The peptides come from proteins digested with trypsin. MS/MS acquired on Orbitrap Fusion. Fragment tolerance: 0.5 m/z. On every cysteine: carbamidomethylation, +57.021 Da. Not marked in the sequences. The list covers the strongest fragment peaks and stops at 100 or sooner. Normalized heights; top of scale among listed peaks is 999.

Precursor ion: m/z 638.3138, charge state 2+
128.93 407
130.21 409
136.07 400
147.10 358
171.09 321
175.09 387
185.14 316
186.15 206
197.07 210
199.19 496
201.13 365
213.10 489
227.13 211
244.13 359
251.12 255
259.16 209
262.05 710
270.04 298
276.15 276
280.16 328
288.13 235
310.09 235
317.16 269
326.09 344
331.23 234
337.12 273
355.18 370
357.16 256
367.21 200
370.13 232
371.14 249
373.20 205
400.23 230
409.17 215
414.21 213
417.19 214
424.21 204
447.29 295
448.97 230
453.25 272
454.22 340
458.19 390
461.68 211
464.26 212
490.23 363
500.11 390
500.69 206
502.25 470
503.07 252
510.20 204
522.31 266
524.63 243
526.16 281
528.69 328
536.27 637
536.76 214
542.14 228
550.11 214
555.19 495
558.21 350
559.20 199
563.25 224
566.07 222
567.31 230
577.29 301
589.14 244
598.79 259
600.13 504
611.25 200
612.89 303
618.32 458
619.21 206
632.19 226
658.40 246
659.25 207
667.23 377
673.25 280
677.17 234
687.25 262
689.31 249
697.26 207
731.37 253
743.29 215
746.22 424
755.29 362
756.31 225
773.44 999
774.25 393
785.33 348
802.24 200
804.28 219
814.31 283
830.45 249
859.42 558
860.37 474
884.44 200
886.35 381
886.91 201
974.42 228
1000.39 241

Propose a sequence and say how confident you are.
FGPDLQQDIDK - near certain

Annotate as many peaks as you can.
  147.10 y1
  262.05 y2
  357.16 y3-H2O
  417.19 b4
  490.23 y4
  536.27 y9++
  618.32 y5
  619.21 y5 13C
  746.22 y6
  859.42 y7
  974.42 y8

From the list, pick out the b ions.
b4.